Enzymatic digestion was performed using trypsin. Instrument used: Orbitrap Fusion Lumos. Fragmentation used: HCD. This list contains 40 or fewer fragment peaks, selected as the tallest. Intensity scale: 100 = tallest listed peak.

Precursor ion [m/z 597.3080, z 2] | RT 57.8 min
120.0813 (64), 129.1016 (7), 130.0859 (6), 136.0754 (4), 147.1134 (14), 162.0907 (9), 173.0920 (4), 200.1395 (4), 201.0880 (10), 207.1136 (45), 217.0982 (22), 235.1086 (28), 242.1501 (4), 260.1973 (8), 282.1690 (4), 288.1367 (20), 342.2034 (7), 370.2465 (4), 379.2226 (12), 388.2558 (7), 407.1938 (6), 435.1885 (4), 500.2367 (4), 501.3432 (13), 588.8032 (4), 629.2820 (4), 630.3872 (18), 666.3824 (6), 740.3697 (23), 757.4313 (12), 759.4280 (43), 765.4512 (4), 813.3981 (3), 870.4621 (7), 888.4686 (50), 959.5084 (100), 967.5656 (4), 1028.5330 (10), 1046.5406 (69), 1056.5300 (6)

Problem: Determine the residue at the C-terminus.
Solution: K (lysine).

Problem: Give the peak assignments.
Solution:
m/z 959.51: y8
m/z 1046.54: y9
m/z 120.08: F immonium
m/z 888.47: y7
m/z 207.11: a2
m/z 759.43: y6
m/z 235.11: b2
m/z 217.10: b2-18
m/z 288.14: b3-18
m/z 630.39: y5
m/z 147.11: y1
m/z 501.34: y4
m/z 201.09: int AE
m/z 1028.53: y9-18
m/z 260.20: y2
m/z 388.26: y3
m/z 129.10: y1-18
m/z 870.46: y7-18
m/z 130.09: y1-17
m/z 407.19: a4
m/z 173.09: int AE-28
m/z 435.19: b4
m/z 500.24: int EELQ
m/z 370.25: y3-18
m/z 242.15: int LQ

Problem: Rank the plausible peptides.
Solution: FSAEEELQIK
Probability: 99%
Other possibilities: none in contention

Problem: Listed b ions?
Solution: b2 and b4.

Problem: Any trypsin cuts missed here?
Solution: No missed sites.

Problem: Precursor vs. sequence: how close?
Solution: Theoretical m/z 597.3061; mass error +3.2 ppm.

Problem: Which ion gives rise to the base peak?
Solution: The ion y8 gives the peak at m/z 959.5084; it corresponds to the last 8 residues (AEEELQIK), charge 1+.